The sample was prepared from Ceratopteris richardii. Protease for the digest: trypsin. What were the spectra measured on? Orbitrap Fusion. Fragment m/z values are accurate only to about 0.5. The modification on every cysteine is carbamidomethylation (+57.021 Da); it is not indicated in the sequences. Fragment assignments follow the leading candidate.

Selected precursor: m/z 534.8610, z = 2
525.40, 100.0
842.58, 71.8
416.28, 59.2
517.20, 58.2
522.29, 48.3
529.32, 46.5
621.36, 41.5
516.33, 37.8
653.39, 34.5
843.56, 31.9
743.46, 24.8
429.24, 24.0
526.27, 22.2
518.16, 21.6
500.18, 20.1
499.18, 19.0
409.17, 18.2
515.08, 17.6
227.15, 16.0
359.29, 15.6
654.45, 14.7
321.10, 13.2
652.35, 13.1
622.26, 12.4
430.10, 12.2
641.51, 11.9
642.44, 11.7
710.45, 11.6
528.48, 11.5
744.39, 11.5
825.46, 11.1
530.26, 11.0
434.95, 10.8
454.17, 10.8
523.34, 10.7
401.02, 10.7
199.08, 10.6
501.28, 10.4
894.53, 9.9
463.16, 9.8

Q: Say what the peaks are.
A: y3 +ALR (359.29); y4 +G (416.28); y5 +L (529.32); y6 +L (642.44); y7 +T (743.46); y8 +V (842.58); b2 +II (227.15); b6 (653.39); b7 +G (710.45); b9 +AL (894.53); y8-NH3 (825.46); b4-H2O (409.17); b5-H2O (522.29); a2 (199.08); precursor-H2O(2+) (525.40); b5-H2O isotope (523.34); y5 isotope (530.26); b6 isotope (654.45); y7 isotope (744.39); y8 isotope (843.56)

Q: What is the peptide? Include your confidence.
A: IIVTLLGALR
Reliability: secure
Also possible: none found